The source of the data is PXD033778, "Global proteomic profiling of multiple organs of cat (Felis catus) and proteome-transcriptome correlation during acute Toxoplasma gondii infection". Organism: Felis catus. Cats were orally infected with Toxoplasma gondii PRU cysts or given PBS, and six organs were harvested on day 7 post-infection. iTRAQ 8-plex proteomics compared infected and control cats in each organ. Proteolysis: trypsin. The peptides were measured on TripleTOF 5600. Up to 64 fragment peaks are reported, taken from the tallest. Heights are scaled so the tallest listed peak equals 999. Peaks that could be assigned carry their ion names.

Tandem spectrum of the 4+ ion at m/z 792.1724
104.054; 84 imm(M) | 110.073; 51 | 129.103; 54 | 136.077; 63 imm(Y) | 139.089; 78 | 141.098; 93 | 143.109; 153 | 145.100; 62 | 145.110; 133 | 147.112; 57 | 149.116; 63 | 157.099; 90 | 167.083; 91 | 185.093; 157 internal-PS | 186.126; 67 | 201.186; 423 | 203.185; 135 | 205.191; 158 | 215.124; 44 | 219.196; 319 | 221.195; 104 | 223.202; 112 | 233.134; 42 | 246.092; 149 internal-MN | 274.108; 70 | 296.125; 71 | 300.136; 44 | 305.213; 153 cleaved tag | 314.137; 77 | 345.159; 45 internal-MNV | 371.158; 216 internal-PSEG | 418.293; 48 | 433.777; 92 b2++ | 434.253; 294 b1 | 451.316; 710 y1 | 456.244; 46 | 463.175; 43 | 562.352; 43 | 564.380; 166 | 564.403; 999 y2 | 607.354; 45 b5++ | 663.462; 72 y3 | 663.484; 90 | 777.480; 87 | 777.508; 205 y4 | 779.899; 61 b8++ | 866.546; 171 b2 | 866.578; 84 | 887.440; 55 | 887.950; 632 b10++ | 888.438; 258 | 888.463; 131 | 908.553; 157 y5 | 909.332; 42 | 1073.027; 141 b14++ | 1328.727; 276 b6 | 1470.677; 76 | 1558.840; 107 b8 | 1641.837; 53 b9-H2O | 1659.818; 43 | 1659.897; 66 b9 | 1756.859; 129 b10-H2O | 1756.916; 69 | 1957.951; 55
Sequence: (+304.21)-EK(+304.21)PSYDTETDPSEGLMNVLK(+304.21) [high, 99%]
PTMs: an iTRAQ 8-plex tag on the N-terminus, an iTRAQ 8-plex tag on K2 and an iTRAQ 8-plex tag on K20; Chemical formula: C117[13C]21H225N32[15N]3O46S; Calculated monoisotopic mass: 3164.6679 Da; Precursor mass error: -2.3 ppm; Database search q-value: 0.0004; Protein: Calcyclin-binding protein (CACYBP, A0ABI7WFD6)